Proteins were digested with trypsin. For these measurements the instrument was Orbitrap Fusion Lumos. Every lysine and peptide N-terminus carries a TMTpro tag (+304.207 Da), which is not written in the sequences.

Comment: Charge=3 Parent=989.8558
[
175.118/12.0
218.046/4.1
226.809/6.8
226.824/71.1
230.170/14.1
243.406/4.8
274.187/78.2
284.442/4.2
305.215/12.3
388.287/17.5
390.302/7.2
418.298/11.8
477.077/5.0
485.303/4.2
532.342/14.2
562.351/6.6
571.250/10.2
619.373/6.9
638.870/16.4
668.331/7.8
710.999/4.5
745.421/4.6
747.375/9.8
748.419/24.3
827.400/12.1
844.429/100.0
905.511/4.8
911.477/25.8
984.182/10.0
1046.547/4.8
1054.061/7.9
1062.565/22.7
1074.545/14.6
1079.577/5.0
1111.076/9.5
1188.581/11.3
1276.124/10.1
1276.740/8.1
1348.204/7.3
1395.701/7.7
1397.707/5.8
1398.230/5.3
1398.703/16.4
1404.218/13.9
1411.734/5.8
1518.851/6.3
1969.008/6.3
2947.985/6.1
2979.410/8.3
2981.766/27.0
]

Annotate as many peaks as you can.
175.118: y1, 274.187: y2, 305.215: intact tag, 390.302: a1, 418.298: b1, 532.342: b2, 562.351: EK internal, 571.250: PPFND internal, 619.373: b3, 638.870: y8++, 747.375: y6, 748.419: b4, 827.400: y7-NH3, 844.429: y7, 911.477: b5, 984.182: precursor-NH3+++, 1046.547: a6, 1054.061: b12-NH3++, 1062.565: b12++, 1074.545: b6, 1188.581: b7, 1276.740: y8, 1518.851: y10

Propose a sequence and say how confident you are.
* LNSEYYNFNLEKPPFNDVR - very high, 99%

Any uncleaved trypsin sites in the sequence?
No.

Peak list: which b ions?
b1, b2, b3, b4, b5, b6, b7 and b12.

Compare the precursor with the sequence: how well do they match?
m/z calculated: 989.8547. Resulting error: +1.1 ppm.